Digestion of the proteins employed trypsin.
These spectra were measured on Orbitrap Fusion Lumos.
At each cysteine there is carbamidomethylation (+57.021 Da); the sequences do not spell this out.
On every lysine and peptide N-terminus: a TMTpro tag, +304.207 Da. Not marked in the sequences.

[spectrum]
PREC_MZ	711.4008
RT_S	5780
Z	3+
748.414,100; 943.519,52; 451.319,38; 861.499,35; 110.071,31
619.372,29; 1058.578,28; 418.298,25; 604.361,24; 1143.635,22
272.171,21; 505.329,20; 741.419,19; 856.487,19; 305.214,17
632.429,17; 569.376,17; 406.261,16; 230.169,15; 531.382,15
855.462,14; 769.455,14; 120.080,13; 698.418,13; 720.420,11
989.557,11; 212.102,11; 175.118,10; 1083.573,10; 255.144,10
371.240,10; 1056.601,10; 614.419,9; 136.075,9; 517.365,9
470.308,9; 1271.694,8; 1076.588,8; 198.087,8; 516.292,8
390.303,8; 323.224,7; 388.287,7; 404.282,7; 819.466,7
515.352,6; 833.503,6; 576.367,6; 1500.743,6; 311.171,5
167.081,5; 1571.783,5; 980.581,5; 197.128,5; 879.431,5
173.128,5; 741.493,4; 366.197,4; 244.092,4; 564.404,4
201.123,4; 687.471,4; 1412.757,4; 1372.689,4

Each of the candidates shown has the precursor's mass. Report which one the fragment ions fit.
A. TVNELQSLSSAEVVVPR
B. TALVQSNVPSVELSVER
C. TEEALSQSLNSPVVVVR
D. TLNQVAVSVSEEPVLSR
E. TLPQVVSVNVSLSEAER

Candidate A. The b and y ion matches total 19 for A, 2 for B, 2 for C, 2 for D and 2 for E.

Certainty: near certain, 99%
Labelled peaks:
mz,ion
175.12,y(1)
272.17,y(2)
371.24,y(3)
470.31,y(4)
569.38,y(5)
698.42,y(6)
769.46,y(7)
856.49,y(8)
943.52,y(9)
1056.60,y(10)
1143.64,y(11)
1271.69,y(12)
406.26,b(1)
505.33,b(2)
619.37,b(3)
748.41,b(4)
861.50,b(5)
989.56,b(6)
1076.59,b(7)
255.14,y(2)-NH3
855.46,y(16)-NH3²⁺
1058.58,b(7)-H2O
720.42,a(4)
833.50,a(5)
173.13,internal SL-CO
197.13,internal VP
201.12,internal SL
244.09,internal NE
305.21,intact tag